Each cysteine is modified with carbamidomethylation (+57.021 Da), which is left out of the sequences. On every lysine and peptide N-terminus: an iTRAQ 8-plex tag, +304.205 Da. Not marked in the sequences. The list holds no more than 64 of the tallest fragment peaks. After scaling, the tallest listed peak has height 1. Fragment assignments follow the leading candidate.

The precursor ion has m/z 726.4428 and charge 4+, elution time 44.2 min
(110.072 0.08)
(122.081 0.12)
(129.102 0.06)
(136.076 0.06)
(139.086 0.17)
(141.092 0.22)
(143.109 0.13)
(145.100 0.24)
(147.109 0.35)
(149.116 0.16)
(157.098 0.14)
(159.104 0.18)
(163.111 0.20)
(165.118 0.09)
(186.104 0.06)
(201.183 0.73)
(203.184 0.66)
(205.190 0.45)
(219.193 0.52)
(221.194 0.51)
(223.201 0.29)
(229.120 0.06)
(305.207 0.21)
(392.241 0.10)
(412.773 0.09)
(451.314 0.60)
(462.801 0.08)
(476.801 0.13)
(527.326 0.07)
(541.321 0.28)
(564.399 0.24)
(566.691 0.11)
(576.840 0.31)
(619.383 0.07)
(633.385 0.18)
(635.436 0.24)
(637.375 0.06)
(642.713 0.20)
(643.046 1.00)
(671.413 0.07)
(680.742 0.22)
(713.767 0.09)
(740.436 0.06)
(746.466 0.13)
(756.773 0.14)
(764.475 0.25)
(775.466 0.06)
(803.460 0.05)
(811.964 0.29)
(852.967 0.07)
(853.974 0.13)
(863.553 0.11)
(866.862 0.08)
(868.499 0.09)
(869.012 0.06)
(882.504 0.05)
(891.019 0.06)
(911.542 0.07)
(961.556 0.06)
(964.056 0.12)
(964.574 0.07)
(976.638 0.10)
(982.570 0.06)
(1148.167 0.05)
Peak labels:
451.31 → y1
564.40 → y2
635.44 → y3
764.48 → y4
863.55 → y5
976.64 → y6
392.24 → b1
412.77 → b2²⁺
476.80 → b3²⁺
541.32 → b4²⁺
576.84 → b5²⁺
633.39 → b6²⁺
566.69 → b7³⁺
964.06 → b9²⁺
643.05 → b9³⁺
680.74 → b10³⁺
713.77 → b11³⁺
756.77 → b12³⁺
746.47 → y4-H2O
Likeliest peptide: SKQEALKNDLVEALK, firm, 99%
Chemical formula: C101[13C]28H224N32[15N]4O37 | Calculated monoisotopic mass: 2901.7574 Da | Mass error: -5.3 ppm | Explained intensity: 37% | Cleavages seen: 13 of 14 | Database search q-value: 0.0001 | Protein: F-actin-capping protein subunit beta (A0A8C2Y0Z4) | Position in protein: 253-267 | Organism: Capra hircus | Neutral mass: 2901.742 Da | Order not shown by the fragments: N8-D9

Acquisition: The sample material stems from Capra hircus. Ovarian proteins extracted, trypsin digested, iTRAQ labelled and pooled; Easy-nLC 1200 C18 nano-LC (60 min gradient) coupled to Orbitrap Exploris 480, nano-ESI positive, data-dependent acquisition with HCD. Conditions of this sample: strain: Anhui white goat; material: ovary; itraq mix: prepubertal and pubertal ovaries. Peptides were generated by digestion with trypsin.